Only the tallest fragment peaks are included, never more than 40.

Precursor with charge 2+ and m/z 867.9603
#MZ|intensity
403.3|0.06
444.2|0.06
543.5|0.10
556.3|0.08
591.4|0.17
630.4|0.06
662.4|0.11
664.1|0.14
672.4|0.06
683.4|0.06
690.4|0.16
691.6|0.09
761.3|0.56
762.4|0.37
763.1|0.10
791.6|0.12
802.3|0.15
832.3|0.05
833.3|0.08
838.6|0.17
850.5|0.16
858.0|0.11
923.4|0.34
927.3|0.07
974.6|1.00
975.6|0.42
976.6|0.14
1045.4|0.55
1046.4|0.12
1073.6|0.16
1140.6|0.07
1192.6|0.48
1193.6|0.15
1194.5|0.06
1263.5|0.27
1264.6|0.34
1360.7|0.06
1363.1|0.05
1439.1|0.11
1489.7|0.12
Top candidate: AGMIVAFAPSNVTTEVK (confidence 0.99)
Chemical formula: C77H127N19O24S | Calculated monoisotopic mass: 1733.9022 Da | Precursor error: +2.2 ppm | Cleavages seen: 7 of 16 | Source protein: Elongation factor 1-alpha (M408DRAFT_325599, A0A0C2XZ00) | Position in protein: 272-288 | Neutral mass: 1733.906 Da
Matched peaks: a5 444.2, a7 662.4, b7-18 672.4, b7 690.4, b8 761.3, y16(2+) 832.3, b10-18 927.3, y9 974.6, y9 M+1 975.6, y10 1045.4, y10 M+1 1046.4, b12-18 1140.6, y11 1192.6, y11 M+1 1193.6, y12 1263.5, b14 1360.7, b15 1489.7

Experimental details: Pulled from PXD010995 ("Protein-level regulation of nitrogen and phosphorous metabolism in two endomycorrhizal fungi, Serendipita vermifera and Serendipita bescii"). Species: Serendipita vermifera MAFF 305830. The study characterises how two endomycorrhizal Serendipitaceae fungi, Serendipita vermifera and Serendipita bescii, respond at the protein level to nitrogen or phosphorus starvation in vitro. Each fungus was grown in control, nitrogen-starved and phosphorus-starved conditions in biological triplicate, and the culture supernatant proteome was profiled, mostly with duplicate injections. Experimental condition: method: 2D LC-MS/MS, LTQ Orbitrap. Proteins were proteolysed with trypsin. MS2 resolution: low (0.5 m/z tolerance).